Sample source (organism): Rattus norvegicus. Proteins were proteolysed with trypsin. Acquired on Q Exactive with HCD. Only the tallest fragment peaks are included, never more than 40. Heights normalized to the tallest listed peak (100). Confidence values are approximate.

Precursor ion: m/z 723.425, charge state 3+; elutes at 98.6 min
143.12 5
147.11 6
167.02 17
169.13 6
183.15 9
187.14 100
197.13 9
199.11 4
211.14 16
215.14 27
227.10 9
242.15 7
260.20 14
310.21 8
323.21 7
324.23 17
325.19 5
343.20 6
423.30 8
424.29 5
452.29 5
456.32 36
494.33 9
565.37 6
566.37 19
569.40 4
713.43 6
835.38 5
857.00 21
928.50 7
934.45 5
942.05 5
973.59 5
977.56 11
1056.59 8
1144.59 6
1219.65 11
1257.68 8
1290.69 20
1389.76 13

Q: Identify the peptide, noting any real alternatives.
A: TLAGLPLLVAYKDDEIPVLK [firm, 99%]

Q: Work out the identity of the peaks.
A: 147.11 = y1, 183.15 = internal LP-CO, 187.14 = a2, 197.13 = b2-H2O, 211.14 = internal LP, 215.14 = b2, 242.15 = internal LAG, 260.20 = y2, 310.21 = internal IPV, 324.23 = internal LPL, 325.19 = b4-H2O, 343.20 = b4, 423.30 = internal PLLV, 456.32 = y4, 494.33 = internal PLLVA, 569.40 = y5, 857.00 = y15++, 928.50 = y8, 942.05 = y17++, 977.56 = y18++, 1056.59 = y9, 1219.65 = y10, 1290.69 = y11, 1389.76 = y12

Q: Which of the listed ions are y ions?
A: y1, y2, y4, y5, y8, y9, y10, y11, y12, y15, y17 and y18.

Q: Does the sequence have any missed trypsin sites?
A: The missed-cleavage count is 1, with no cut after K12.